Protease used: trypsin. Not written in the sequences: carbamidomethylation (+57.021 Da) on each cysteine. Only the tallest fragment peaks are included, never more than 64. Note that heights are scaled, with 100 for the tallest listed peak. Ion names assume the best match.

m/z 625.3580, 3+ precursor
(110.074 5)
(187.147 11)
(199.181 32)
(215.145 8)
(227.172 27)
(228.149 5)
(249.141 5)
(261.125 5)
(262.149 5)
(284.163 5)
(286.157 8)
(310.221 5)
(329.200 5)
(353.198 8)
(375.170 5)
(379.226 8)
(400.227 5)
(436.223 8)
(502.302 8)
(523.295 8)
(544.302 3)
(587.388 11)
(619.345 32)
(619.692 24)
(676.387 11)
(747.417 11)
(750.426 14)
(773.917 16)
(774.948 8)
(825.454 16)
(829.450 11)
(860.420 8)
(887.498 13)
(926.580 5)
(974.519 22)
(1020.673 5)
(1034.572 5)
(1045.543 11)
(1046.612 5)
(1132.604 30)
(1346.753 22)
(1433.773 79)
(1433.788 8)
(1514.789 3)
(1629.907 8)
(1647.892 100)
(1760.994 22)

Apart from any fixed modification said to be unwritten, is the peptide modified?
Modifications to report: none.

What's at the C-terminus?
Arginine, R.

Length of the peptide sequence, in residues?
Peptide length = 17 residues.

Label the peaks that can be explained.
immonium H: 110.07
a2: 199.18
b2: 227.17
y2: 262.15
b3-H2O: 310.22
y9++: 523.30
y5: 587.39
precursor-H2O+++: 619.35
precursor-NH3+++: 619.69
y6: 750.43
y14++: 773.92
y7: 887.50
y8: 974.52
y9: 1045.54
y10: 1132.60
y12: 1346.75
y13: 1433.77
y15-H2O: 1629.91
y15: 1647.89
y16: 1760.99

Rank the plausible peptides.
ILTISTLSASHYIVISR (prob. 0.99)

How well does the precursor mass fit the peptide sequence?
Taking 625.3630 as the calculated m/z, the error equals -8.1 ppm.

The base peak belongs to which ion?
The peak at m/z 1647.892 belongs to y15, i.e. the last 15 residues (TISTLSASHYIVISR), charge 1+.

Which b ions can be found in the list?
b2.